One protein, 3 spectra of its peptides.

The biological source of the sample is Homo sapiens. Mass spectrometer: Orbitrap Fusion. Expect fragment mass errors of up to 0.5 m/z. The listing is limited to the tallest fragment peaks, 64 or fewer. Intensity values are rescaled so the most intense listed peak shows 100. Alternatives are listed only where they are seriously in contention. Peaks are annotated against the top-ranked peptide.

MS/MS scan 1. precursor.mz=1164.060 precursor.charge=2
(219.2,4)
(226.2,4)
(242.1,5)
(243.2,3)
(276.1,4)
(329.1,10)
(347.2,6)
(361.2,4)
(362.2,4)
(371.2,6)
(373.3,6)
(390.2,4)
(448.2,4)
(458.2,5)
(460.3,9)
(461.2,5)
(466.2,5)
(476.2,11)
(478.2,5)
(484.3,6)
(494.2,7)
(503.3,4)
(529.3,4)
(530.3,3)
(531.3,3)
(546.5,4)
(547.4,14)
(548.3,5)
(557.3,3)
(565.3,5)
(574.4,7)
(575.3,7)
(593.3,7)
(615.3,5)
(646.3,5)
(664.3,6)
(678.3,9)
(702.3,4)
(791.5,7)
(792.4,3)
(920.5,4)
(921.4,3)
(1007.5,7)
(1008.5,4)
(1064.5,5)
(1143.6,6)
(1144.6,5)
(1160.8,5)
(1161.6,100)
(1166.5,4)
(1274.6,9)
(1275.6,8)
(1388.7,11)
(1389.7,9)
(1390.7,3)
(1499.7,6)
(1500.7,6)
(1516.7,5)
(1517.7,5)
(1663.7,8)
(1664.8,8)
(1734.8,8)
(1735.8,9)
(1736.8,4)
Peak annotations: y2 at 226.2, y3 at 373.3, y4 at 460.3, y5 at 547.4, y6 at 678.3, y7 at 791.5, y8 at 920.5, y9 at 1007.5, y10 at 1064.5, y11 at 1161.6, y12 at 1274.6, y13 at 1388.7, y14 at 1516.7, y15 at 1663.7, b4 at 347.2, b5 at 494.2, b6 at 593.3, b7 at 664.3, b11 at 1166.5, y5-H2O at 529.3, y11-H2O at 1143.6, y14-NH3 at 1499.7, b3-H2O at 242.1, b4-H2O at 329.1, b5-H2O at 476.2, b6-H2O at 575.3, b7-H2O at 646.3, a5 at 466.2, a6 at 565.3, y5 M+1 at 548.3, y7 M+1 at 792.4, y9 M+1 at 1008.5, y12 M+1 at 1275.6, y14-NH3 M+1 at 1500.7, y14 M+1 at 1517.7, y15 M+1 at 1664.8
Top candidate: DSGSFVAFQNIPGSELMSSFAK(+8.01) (0.99)

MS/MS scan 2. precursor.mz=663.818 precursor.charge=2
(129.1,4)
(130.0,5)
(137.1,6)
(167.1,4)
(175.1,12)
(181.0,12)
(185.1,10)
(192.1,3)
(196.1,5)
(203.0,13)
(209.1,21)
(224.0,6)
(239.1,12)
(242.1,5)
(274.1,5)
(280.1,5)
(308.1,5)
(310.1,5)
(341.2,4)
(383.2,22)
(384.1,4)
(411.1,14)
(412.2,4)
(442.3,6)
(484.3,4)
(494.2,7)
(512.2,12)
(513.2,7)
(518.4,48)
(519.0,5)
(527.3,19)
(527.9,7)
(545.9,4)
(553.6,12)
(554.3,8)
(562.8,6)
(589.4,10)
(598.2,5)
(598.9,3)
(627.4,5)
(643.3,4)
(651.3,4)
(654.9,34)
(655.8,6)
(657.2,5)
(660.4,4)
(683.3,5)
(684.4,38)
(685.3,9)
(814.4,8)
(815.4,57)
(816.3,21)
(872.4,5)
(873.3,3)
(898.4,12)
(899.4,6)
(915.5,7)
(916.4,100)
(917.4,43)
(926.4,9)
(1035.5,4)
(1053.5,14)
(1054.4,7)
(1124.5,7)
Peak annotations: y1 at 185.1, y2 at 242.1, y3 at 341.2, y4 at 442.3, y5 at 513.2, y6 at 627.4, y7 at 684.4, y8 at 815.4, y9 at 916.4, y10 at 1053.5, y10(2+) at 527.3, b2 at 203.0, b3 at 274.1, b4 at 411.1, b5 at 512.2, b6 at 643.3, b8 at 814.4, y1-H2O at 167.1, y2-H2O at 224.0, y9-H2O at 898.4, y10-H2O at 1035.5, y10-H2O(2+) at 518.4, y12-H2O(2+) at 589.4, b5-H2O at 494.2, a2 at 175.1, a4 at 383.2, a5 at 484.3, p-H2O(2+) at 654.9, b4 M+1 at 412.2, y7 M+1 at 685.3, y8 M+1 at 816.3, y9 M+1 at 917.4, y10 M+1 at 1054.4
Top candidate: MAAHTMGNATVGR(+10.01) (0.99)

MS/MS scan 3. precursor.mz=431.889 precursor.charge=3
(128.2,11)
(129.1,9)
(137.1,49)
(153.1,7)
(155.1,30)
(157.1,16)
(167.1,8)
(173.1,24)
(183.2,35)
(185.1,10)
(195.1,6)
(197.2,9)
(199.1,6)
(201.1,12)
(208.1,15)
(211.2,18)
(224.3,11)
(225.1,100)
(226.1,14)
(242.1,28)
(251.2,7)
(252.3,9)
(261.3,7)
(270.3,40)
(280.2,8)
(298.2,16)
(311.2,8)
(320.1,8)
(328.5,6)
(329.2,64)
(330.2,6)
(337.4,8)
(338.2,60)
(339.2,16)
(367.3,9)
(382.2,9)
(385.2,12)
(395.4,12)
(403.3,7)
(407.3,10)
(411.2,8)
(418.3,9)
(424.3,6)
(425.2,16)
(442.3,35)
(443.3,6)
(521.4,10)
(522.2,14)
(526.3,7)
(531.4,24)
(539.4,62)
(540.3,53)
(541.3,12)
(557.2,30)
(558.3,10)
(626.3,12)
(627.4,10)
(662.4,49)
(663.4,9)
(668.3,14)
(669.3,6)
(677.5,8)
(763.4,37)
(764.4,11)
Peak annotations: y1 at 155.1, y2 at 242.1, y3 at 329.2, y4 at 442.3, y5 at 539.4, y5(2+) at 270.3, y6 at 626.3, b2 at 225.1, b3 at 338.2, b4 at 425.2, b6 at 668.3, y1-H2O at 137.1, y3-H2O at 311.2, y4-H2O at 424.3, y5-H2O at 521.4, y10-H2O(2+) at 526.3, b3-H2O at 320.1, b4-H2O at 407.3, a2 at 197.2, b5-H2O or y5-NH3 at 522.2, y4 M+1 at 443.3, b6 M+1 at 669.3
Top candidate: SHISDQSPLSSK(+8.01) (0.99)

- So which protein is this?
  Lamina-associated polypeptide 2, isoform alpha (TMPO, P42166).

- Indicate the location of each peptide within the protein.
  SHISDQSPLSSK (345-356), DSGSFVAFQNIPGSELMSSFAK (441-462), MAAHTMGNATVGR (638-650).

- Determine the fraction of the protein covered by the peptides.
  In residues: 47 of 694, or 7%.